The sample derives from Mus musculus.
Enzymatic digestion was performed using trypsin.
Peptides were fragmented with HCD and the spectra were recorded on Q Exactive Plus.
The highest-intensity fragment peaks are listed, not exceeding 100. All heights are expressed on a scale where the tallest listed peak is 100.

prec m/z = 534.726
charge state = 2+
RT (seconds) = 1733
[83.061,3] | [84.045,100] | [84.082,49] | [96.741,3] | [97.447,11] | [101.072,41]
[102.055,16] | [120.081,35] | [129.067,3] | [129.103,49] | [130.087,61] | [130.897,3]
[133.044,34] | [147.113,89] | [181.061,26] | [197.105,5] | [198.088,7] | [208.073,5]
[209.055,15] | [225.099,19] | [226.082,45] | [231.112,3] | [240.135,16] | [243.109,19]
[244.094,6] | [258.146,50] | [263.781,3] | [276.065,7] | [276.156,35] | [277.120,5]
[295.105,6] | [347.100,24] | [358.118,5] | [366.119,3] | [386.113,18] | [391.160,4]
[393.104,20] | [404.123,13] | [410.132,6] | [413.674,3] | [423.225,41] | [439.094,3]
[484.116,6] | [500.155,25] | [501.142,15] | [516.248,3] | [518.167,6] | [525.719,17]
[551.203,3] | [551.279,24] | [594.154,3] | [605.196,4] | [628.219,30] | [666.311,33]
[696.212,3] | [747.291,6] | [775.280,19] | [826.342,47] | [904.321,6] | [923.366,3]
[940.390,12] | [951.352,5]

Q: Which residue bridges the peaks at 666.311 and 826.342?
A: Gap: 160.031 | Match: cysteine (C) with carbamidomethylation | Residue mass: 160.031

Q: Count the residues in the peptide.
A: Length: 8 residues.

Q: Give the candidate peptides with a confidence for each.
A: QNC(cam)DQFEK
Confidence: 0.99

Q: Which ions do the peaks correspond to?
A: E-H2O immonium 84.045; K-NH3 immonium 84.082; a1 101.072; E immonium 102.055; F immonium 120.081; y1-H2O 129.103; y1-NH3 130.087; C(cam) immonium 133.044; y1 147.113; b2-H2O 225.099; b2-NH3 226.082; b2 243.109; DQ internal 244.094; y2-H2O 258.146; C(cam)D internal 276.065; y2 276.156; FE internal 277.120; b3-NH3 386.113; DQF internal 391.160; C(cam)DQ internal 404.123; y6++ 413.674; y3 423.225; b4-H2O 500.155; b4-NH3 501.142; b4 518.167; prec-H2O++ 525.719; y4 551.279; b5-H2O 628.219; y5 666.311; b6-H2O 775.280; y6 826.342; b7-H2O 904.321; y7-NH3 923.366; y7 940.390

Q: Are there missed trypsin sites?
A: None.

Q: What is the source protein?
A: Albumin (ALB, P02769, Bos taurus), residues 413 to 420.

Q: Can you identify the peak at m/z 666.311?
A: m/z 666.311 is labelled y5, which refers to the last 5 residues (DQFEK), charge 1+.

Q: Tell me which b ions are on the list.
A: b2 and b4.